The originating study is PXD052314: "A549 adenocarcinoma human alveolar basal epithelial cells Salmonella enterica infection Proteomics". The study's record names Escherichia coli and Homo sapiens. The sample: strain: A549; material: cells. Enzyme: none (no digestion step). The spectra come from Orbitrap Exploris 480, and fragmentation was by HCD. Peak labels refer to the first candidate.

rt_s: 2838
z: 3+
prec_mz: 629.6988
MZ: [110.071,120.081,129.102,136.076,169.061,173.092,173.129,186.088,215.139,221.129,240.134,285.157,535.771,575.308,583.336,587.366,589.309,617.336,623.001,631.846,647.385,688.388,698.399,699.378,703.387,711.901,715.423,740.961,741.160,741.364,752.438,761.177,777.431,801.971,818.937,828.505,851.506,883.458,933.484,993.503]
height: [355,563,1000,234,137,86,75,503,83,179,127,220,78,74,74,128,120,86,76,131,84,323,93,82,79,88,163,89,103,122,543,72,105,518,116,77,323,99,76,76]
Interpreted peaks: y9 993.503; y10(2+) +R 575.308; y11(2+) +I 631.846; y12(2+) +I 688.388; y13(2+) +K 752.438; y14(2+) +V 801.971; y15(2+) +V 851.506; b2 +GQ 186.088; b3 +V 285.157; b2-NH3 169.061; int TA 173.092; Imm-Y 136.076
Call: GQVVKIIRPSETAGRYI [0.90]
Mods: none | Matched intensity: 42% | Species: Homo sapiens | Precursor neutral mass: 1886.075 Da | Stretches of unproven order: G1-Q2, P9-I17